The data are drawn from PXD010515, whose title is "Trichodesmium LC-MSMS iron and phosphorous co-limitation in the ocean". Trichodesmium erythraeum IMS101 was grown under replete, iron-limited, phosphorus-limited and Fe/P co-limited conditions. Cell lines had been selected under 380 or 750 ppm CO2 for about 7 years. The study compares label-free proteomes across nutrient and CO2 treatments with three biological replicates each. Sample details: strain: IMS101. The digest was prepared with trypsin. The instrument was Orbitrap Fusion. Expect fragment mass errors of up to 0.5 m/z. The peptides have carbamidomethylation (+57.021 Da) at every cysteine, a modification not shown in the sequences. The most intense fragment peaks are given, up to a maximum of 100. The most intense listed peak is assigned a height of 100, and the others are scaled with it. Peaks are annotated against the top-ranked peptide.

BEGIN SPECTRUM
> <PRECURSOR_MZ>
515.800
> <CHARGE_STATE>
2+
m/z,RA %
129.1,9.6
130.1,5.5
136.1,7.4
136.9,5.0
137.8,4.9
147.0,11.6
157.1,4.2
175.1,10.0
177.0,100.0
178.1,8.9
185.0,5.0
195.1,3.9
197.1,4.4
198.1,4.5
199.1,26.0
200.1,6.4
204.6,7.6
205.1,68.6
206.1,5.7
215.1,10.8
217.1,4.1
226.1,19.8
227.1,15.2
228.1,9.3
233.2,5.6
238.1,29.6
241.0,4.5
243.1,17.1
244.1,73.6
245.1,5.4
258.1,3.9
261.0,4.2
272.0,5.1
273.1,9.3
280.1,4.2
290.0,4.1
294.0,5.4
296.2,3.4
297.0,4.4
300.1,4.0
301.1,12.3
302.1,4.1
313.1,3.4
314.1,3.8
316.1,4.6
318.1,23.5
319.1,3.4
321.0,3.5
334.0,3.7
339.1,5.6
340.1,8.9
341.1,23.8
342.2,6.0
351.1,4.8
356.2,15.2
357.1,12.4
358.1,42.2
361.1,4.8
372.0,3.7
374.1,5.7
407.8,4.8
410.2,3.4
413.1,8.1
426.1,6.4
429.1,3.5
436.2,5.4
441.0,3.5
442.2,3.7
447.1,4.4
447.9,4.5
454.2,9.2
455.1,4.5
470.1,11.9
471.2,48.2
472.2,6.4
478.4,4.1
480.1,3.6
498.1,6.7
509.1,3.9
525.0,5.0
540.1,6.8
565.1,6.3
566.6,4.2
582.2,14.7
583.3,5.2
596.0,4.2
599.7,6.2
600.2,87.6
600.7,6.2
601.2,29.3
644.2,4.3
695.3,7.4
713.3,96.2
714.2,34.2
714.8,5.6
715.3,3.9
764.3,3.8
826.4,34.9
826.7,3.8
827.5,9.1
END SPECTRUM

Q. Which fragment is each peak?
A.
* 129.1 = y1-H2O
* 147.0 = y1
* 177.0 = a2
* 205.1 = b2
* 226.1 = y2-H2O
* 244.1 = y2
* 300.1 = b3-H2O
* 301.1 = y5^2+ or b3-NH3
* 318.1 = b3
* 340.1 = y3-H2O
* 341.1 = y3-NH3
* 358.1 = y3
* 413.1 = b4-H2O
* 454.2 = y4-NH3
* 471.2 = y4
* 472.2 = y4 iso1
* 582.2 = y5-H2O
* 600.2 = y5
* 695.3 = y6-H2O
* 713.3 = y6
* 714.2 = y6 iso1
* 826.4 = y7

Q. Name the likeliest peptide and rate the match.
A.
1. GFLLEINPK: 0.99

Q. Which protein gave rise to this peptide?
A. Transglutaminase-like (Tery_1534, Q115K9), residues 45 to 53.

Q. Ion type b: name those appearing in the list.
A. b2 and b3.

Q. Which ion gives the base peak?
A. The signal at m/z 177.0 corresponds to a2, namely the first 2 residues (GF), charge 1+, minus CO.